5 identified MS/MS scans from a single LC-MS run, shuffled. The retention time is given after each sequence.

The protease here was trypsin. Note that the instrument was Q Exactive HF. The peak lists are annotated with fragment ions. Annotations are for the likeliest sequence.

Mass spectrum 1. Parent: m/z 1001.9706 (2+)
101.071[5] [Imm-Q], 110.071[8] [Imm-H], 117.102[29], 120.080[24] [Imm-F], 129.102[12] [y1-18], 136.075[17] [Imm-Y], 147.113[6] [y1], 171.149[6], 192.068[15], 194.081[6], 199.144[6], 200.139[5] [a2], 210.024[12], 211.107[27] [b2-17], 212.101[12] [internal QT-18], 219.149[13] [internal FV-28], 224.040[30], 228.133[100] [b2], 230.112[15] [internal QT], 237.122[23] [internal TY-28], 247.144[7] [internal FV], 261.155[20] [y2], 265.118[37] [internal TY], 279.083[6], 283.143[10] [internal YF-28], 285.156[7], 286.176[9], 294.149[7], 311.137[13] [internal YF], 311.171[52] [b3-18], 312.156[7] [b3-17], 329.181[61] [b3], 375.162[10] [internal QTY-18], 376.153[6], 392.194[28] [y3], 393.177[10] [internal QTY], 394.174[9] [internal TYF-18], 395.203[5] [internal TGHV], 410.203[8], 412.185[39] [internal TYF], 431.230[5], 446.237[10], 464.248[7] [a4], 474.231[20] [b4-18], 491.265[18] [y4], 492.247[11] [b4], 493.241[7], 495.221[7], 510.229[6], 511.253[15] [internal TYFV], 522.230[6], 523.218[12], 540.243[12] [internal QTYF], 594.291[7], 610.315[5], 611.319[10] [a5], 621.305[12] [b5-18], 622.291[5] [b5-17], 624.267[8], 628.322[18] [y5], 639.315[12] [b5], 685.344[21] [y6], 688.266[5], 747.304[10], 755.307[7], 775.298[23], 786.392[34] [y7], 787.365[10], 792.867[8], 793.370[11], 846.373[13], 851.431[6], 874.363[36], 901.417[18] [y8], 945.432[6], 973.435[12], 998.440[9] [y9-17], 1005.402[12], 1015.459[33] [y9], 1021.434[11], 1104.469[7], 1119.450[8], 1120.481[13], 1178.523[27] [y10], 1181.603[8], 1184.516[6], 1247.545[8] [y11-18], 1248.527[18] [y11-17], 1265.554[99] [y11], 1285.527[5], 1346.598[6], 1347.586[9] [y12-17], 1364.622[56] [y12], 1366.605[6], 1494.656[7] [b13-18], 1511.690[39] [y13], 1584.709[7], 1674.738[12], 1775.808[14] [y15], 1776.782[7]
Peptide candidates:
* VQTYFVSYNDTGHVMNK: 99%
Recorded at 34.3 min

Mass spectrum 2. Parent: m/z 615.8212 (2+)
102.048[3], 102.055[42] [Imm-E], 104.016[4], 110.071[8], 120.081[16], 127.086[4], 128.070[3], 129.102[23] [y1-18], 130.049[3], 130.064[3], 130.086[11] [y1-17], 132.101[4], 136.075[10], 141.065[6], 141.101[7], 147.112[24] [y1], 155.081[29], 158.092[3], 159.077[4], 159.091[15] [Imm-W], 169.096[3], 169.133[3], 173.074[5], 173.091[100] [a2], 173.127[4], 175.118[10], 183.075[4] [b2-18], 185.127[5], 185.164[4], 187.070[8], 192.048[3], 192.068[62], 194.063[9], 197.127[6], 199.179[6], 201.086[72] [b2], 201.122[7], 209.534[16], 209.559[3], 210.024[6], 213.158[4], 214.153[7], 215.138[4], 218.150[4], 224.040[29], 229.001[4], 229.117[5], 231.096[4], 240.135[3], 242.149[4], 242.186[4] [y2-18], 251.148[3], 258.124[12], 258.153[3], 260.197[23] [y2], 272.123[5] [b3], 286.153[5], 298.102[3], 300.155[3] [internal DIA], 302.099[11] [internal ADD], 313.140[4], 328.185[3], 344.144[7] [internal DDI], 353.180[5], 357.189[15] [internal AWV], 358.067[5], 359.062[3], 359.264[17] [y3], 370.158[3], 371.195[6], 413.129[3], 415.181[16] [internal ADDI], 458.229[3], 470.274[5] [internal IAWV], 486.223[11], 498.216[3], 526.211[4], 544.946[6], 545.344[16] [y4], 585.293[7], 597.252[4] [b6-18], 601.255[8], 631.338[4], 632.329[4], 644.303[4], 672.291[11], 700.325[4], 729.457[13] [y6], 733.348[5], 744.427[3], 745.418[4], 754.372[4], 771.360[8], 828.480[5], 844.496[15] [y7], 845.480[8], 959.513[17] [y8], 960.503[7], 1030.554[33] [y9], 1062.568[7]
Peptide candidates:
* AEADDIAWVLK: 99%
Recorded at 48.0 min

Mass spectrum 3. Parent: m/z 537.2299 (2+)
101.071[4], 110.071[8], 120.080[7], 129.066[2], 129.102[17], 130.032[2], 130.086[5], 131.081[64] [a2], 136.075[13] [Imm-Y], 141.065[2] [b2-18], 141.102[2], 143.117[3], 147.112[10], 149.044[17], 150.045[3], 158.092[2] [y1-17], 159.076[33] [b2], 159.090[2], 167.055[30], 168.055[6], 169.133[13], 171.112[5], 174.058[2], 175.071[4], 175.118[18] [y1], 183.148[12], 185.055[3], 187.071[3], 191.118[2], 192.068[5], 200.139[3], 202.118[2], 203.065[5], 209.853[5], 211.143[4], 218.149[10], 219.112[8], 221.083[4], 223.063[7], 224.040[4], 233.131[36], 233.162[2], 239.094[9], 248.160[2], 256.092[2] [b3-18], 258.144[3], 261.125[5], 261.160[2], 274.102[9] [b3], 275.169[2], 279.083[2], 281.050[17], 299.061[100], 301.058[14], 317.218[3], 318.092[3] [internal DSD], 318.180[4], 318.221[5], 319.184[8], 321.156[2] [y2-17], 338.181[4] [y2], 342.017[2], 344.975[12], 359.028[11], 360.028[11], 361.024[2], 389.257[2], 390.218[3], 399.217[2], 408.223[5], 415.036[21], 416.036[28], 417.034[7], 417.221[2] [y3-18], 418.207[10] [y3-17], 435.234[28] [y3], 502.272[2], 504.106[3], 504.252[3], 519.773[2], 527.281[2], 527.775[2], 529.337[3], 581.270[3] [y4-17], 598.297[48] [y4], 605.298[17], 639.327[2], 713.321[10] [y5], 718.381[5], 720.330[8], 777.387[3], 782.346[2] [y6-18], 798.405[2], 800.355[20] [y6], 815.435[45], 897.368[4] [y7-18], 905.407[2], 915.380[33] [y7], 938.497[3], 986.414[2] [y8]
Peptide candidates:
* SADSDYPYR: 99%
Recorded at 22.8 min

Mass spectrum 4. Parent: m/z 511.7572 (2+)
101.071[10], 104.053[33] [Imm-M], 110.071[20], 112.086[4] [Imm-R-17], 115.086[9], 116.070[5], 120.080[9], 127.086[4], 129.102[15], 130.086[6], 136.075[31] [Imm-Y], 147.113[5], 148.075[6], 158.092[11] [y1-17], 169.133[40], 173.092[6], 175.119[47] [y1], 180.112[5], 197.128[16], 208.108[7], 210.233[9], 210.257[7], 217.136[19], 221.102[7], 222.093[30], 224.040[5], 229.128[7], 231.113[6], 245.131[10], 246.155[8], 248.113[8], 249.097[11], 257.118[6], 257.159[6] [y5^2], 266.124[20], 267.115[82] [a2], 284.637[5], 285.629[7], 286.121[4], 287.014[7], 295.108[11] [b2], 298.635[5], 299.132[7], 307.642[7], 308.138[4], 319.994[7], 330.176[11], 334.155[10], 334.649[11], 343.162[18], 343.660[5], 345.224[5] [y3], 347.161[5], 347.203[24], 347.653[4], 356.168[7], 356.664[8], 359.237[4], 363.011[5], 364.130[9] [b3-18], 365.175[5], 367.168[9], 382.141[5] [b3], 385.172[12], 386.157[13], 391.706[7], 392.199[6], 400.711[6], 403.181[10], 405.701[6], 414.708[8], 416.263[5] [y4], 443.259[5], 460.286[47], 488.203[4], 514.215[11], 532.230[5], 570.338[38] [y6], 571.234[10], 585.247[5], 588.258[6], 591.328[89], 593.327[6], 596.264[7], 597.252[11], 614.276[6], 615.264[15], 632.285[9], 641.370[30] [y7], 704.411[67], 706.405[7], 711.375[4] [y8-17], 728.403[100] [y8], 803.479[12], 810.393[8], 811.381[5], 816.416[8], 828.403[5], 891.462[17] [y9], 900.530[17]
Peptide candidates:
* MYSAGPAGIR: 99%
Probably co-isolated: QHHQTPVIMLTAR [z=3] - 246.155 (y2), 266.124 (b2), 347.203 (y3), 403.181 (b3), 460.286 (y4), 591.328 (y5), 632.285 (b5), 704.411 (y6), 803.479 (y7), 828.403 (b7), 900.530 (y8)
Recorded at 26.6 min

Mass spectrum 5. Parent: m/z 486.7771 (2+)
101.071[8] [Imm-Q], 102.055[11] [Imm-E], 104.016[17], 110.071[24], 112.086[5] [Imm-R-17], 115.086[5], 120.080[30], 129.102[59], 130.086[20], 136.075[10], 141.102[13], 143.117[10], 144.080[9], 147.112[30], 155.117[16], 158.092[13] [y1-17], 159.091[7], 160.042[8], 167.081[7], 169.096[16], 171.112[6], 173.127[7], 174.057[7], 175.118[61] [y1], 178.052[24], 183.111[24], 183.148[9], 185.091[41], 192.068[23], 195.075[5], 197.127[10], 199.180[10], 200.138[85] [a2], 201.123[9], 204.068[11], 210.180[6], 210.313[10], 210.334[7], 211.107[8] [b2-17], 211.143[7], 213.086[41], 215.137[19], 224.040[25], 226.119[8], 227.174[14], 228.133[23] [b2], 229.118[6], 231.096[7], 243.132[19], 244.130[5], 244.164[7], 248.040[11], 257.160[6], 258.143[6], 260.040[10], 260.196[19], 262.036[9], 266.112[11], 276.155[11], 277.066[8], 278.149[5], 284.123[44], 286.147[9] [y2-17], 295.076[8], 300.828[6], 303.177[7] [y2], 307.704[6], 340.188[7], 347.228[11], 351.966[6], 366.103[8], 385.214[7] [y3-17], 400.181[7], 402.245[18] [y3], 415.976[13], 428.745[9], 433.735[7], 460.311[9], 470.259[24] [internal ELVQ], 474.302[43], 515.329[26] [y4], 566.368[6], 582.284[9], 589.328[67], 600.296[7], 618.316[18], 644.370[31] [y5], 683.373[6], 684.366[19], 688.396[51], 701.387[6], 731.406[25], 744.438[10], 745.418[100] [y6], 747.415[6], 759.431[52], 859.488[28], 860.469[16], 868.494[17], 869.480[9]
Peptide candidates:
* NLTELVQR: 99%
Recorded at 32.7 min